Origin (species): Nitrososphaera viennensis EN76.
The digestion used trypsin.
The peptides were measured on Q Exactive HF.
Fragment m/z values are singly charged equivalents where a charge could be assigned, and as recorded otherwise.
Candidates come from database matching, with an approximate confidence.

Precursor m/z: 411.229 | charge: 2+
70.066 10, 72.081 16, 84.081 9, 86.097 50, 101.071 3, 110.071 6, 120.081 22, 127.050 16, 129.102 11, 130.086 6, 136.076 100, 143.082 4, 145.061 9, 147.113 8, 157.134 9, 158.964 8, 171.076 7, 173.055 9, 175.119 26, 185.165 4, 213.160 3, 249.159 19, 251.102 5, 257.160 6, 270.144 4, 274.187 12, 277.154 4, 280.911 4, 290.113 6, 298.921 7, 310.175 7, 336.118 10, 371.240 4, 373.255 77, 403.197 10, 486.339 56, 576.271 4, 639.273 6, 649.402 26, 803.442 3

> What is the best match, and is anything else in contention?
1. GDYIVVR [almost certain]

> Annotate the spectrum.
imm(V) at 72.081, imm(L/I) at 86.097, imm(Y) at 136.076, a2 at 145.061, b2 at 173.055, y1 at 175.119, int. IV-CO at 185.165, int. IV at 213.160, int. YI-CO at 249.159, y2-NH3 at 257.160, y2 at 274.187, int. YI at 277.154, b3 at 336.118, y3 at 373.255, y4 at 486.339, y5 at 649.402

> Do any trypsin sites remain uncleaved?
No, none.